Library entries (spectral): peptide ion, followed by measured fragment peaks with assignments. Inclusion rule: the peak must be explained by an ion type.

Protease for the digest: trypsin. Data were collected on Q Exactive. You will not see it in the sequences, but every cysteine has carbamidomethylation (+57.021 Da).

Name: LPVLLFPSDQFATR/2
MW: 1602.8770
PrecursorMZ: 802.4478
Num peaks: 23
169.13 18 int PV-CO
175.12 48 y1
183.15 25 a2
185.16 16 int VL-CO
197.13 38 int PV
199.18 12 int LL-CO
211.14 28 b2
213.16 8 int VL
227.18 7 int LL
261.16 6 int LF
310.21 61 b3
395.30 19 a4
423.30 40 b4
508.39 7 a5
536.38 8 b5
570.36 7 int PVLLF
622.33 22 y5
824.39 5 y7
921.44 100 y8
1068.51 71 y9
1181.59 36 y10
1294.68 30 y11
1393.75 8 y12
Certainty: confident, 99%

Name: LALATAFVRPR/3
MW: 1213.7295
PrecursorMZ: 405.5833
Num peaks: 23
145.10 7 int AT-CO
157.13 100 a2
173.09 7 int AT
175.12 28 y1
185.13 78 b2
272.17 12 y2
337.71 3 y5++
373.23 8 y6++
411.25 4 y3-NH3
423.75 37 y7++
450.26 6 y8-H2O++
459.27 66 y8++
510.31 9 y4-NH3
515.81 99 y9++
551.33 57 y10++
657.38 18 y5-NH3
674.41 12 y5
728.42 16 y6-NH3
745.44 10 y6
829.46 13 y7-NH3
846.49 13 y7
900.50 13 y8-NH3
917.53 9 y8
Certainty: confident, 99%